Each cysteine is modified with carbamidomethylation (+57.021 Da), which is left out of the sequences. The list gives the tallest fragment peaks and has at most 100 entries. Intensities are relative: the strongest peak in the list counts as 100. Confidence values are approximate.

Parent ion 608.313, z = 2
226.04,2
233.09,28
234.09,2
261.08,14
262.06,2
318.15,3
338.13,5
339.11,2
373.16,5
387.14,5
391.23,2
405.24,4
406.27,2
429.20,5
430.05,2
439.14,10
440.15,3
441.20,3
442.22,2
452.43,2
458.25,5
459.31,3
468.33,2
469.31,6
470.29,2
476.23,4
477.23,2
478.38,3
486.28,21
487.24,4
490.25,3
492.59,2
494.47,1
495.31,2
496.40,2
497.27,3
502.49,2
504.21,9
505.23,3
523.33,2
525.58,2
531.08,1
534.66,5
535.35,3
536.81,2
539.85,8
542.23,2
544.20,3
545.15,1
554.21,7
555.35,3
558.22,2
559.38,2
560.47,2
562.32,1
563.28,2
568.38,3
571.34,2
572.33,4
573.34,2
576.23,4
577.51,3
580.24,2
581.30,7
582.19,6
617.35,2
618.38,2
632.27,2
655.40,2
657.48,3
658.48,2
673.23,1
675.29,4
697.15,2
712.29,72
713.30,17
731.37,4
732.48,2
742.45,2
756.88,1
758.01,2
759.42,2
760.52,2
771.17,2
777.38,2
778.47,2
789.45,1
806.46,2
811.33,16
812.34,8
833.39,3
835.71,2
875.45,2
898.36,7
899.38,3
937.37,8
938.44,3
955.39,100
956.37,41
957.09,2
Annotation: y2 +YR = 338.13, y3 +T = 439.14, y5 +LC = 712.29, y6 +V = 811.33, y7 +S = 898.36, y8 +G = 955.39, b2 +FI = 261.08, b3 +G = 318.15, b4 +S = 405.24, b5 +V = 504.21, y8-H2O = 937.37, b4-H2O = 387.14, b5-H2O = 486.28, a2 = 233.09, a5 = 476.23, y3 iso1 = 440.15, b5-H2O iso1 = 487.24, b5 iso1 = 505.23, y5 iso1 = 713.30, y6 iso1 = 812.34, y7 iso1 = 899.38, y8 iso1 = 956.37
Shortlist:
#1 FIGSVLCTYR	99%
Modified residues: only the fixed ones
Formula: C55H86N14O15S
Monoisotopic mass: 1214.6118 Da
Share of listed intensity explained: 65%
Source protein: RRM domain-containing protein (TCDM_01271, V5BZ70)
Species: Trypanosoma cruzi
Neutral mass: 1214.611 Da

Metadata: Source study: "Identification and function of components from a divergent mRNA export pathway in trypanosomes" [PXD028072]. Sampled organism(s): Trypanosoma cruzi Dm28c. Sample conditions: strain: Dm28c; treatment: pull-down bait TcSub2. Proteolytic enzyme: trypsin. The data come from LTQ Orbitrap XL ETD. MS2 resolution: low (0.5 m/z tolerance).